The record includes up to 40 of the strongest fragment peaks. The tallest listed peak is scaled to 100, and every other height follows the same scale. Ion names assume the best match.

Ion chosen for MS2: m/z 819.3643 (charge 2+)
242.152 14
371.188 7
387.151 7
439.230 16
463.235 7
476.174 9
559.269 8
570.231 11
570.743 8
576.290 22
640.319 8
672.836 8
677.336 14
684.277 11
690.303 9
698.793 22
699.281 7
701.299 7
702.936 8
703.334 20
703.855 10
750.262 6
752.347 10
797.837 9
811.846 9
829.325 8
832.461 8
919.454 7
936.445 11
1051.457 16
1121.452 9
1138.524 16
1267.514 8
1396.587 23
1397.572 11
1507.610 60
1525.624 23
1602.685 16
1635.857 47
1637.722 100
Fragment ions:
ion	m/z
b2	242.152
b3	371.188
int QEE	387.151
y3	439.230
y4-NH3	559.269
b5-NH3	570.231
y4	576.290
y5	677.336
b6-H2O	684.277
y11++	698.793
y7	936.445
y8	1051.457
y9-NH3	1121.452
y10	1267.514
y11	1396.587
y12-NH3	1507.610
precursor	1637.722
Proposed peptide: LQEESDC(+57.02)VTHYTR [firm]
Formula: C67H104N20O26S; Mass error: -0.7 ppm; Intensity explained: 57%; Protein match: N-acetylated alpha-linked acidic dipeptidase-like 2 (Naaladl2, A0A0N4SUJ3); Residues: 100-112; Protein's organism: Mus musculus; Neutral mass: 1636.714 Da; Residues the ladder does not order: L1-Q2, E4-S5, C7-V8, Y11-R13

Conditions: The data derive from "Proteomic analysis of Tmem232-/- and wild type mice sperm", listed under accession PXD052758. The sample originates from Mus musculus. Sample details: material: sperm from caudal epididymis; time: 8 weeks old; multiplexed genotypes: Tmem232 knockout and wild type. Peptides were generated by digestion with trypsin. The instrument in this experiment was timsTOF Pro. These are deconvoluted peaks, so an ion of higher charge, the precursor included, can appear at its 1+ m/z.